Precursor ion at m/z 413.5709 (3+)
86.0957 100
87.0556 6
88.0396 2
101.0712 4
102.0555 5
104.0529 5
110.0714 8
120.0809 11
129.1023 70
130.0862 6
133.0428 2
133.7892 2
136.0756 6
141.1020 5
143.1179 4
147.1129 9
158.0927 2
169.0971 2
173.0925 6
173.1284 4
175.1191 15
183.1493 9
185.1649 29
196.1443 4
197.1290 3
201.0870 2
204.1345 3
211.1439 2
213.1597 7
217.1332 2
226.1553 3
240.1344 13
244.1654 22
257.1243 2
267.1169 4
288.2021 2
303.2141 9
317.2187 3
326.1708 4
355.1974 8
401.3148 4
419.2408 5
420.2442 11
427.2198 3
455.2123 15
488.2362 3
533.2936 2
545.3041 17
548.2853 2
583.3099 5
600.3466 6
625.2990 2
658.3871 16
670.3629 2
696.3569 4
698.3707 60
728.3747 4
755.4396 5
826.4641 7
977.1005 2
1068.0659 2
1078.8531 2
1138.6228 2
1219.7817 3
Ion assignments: 147.11 -> y1; 244.17 -> y2; 488.24 -> y4; 698.37 -> y6; 826.46 -> y7; 213.16 -> b2; 129.10 -> y1-H2O; 130.09 -> y1-NH3; 226.16 -> y2-H2O; 355.20 -> y3-H2O; 583.31 -> y5-H2O; 185.16 -> a2; 173.09 -> AE-CO internal; 183.15 -> PL-CO internal; 201.09 -> AE internal; 211.14 -> PL internal; 326.17 -> PLD internal; 455.21 -> PLDE internal; 86.10 -> imm(L/I); 88.04 -> imm(D); 102.06 -> imm(E)
Shortlist:
* LVAEKPLDEPK (confident, 99%)
Modified residues: none
Formula: C56H95N13O18
Theoretical neutral mass: 1237.6918 Da
Intensity explained: 64%
Bond coverage: 6 of 10
Measured neutral mass: 1237.691 Da
Stretches of unproven order: L1-V2, A3-E4, P6-L7, D8-E9

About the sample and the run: Sample from Schistosoma mansoni. The sample: material: esophageal fragment; time: adult, 45 days after mouse infection. Protein cleavage by trypsin.